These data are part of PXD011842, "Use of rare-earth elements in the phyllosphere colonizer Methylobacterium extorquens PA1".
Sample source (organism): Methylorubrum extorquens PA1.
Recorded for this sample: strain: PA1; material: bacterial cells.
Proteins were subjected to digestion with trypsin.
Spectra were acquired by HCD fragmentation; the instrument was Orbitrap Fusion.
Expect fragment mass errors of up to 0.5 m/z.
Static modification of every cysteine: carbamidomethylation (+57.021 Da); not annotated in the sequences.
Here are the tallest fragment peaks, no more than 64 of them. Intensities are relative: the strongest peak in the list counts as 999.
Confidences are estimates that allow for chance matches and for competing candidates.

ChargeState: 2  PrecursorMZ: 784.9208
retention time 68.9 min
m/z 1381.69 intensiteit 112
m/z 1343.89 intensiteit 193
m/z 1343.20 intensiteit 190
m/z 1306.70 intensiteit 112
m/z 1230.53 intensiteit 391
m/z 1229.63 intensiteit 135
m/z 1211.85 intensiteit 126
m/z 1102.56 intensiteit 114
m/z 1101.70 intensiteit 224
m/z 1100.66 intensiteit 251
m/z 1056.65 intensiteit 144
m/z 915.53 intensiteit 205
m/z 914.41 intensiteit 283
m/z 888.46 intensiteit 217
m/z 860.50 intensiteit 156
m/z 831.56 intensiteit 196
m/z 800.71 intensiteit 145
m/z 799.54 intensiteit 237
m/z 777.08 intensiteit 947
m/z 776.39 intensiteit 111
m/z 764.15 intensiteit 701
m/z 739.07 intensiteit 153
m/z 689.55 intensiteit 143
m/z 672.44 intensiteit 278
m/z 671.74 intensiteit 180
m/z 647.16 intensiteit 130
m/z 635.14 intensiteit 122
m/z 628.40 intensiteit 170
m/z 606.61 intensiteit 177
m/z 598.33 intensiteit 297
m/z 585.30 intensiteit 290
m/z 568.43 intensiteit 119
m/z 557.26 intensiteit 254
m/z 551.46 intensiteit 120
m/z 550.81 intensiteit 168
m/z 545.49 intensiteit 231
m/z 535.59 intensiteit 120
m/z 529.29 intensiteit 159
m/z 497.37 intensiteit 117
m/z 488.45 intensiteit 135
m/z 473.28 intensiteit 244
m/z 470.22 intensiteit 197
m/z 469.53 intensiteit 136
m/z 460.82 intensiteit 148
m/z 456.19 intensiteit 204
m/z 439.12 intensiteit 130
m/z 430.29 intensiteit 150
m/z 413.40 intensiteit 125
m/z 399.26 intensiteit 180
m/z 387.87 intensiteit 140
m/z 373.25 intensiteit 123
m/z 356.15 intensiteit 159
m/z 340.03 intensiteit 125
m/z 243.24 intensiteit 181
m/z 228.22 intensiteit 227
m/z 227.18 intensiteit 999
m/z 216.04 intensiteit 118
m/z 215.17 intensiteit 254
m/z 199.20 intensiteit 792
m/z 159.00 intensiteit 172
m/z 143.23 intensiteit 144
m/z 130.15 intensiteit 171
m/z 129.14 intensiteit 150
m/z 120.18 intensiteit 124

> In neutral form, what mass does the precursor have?
1567.827 Da, found by subtracting 1.00728 from the m/z and multiplying the difference by 2.

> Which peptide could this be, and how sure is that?
LLIEWDTLEAHTK
Assignment confidence: 99%
Close rivals: none

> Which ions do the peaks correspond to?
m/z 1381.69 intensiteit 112 unknown
m/z 1343.89 intensiteit 193 unknown
m/z 1343.20 intensiteit 190 unknown
m/z 1306.70 intensiteit 112 unknown
m/z 1230.53 intensiteit 391 unknown
m/z 1229.63 intensiteit 135 y10
m/z 1211.85 intensiteit 126 unknown
m/z 1102.56 intensiteit 114 unknown
m/z 1101.70 intensiteit 224 unknown
m/z 1100.66 intensiteit 251 y9
m/z 1056.65 intensiteit 144 unknown
m/z 915.53 intensiteit 205 y8 isotope
m/z 914.41 intensiteit 283 y8
m/z 888.46 intensiteit 217 unknown
m/z 860.50 intensiteit 156 unknown
m/z 831.56 intensiteit 196 unknown
m/z 800.71 intensiteit 145 y7 isotope
m/z 799.54 intensiteit 237 y7
m/z 777.08 intensiteit 947 unknown
m/z 776.39 intensiteit 111 unknown
m/z 764.15 intensiteit 701 unknown
m/z 739.07 intensiteit 153 unknown
m/z 689.55 intensiteit 143 unknown
m/z 672.44 intensiteit 278 unknown
m/z 671.74 intensiteit 180 y11 2+
m/z 647.16 intensiteit 130 unknown
m/z 635.14 intensiteit 122 unknown
m/z 628.40 intensiteit 170 unknown
m/z 606.61 intensiteit 177 unknown
m/z 598.33 intensiteit 297 unknown
m/z 585.30 intensiteit 290 y5
m/z 568.43 intensiteit 119 unknown
m/z 557.26 intensiteit 254 unknown
m/z 551.46 intensiteit 120 unknown
m/z 550.81 intensiteit 168 y9 2+
m/z 545.49 intensiteit 231 unknown
m/z 535.59 intensiteit 120 unknown
m/z 529.29 intensiteit 159 unknown
m/z 497.37 intensiteit 117 unknown
m/z 488.45 intensiteit 135 unknown
m/z 473.28 intensiteit 244 unknown
m/z 470.22 intensiteit 197 unknown
m/z 469.53 intensiteit 136 b4
m/z 460.82 intensiteit 148 unknown
m/z 456.19 intensiteit 204 y4
m/z 439.12 intensiteit 130 unknown
m/z 430.29 intensiteit 150 unknown
m/z 413.40 intensiteit 125 unknown
m/z 399.26 intensiteit 180 unknown
m/z 387.87 intensiteit 140 unknown
m/z 373.25 intensiteit 123 unknown
m/z 356.15 intensiteit 159 unknown
m/z 340.03 intensiteit 125 b3
m/z 243.24 intensiteit 181 unknown
m/z 228.22 intensiteit 227 unknown
m/z 227.18 intensiteit 999 b2
m/z 216.04 intensiteit 118 unknown
m/z 215.17 intensiteit 254 unknown
m/z 199.20 intensiteit 792 a2
m/z 159.00 intensiteit 172 W immonium
m/z 143.23 intensiteit 144 unknown
m/z 130.15 intensiteit 171 y1-NH3
m/z 129.14 intensiteit 150 y1-H2O
m/z 120.18 intensiteit 124 unknown

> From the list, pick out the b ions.
b2, b3 and b4.

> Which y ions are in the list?
y4, y5, y7, y8, y9, y10 and y11.

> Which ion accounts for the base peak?
Peak m/z 227.18 -> b2: the first 2 residues (LL), charge 1+.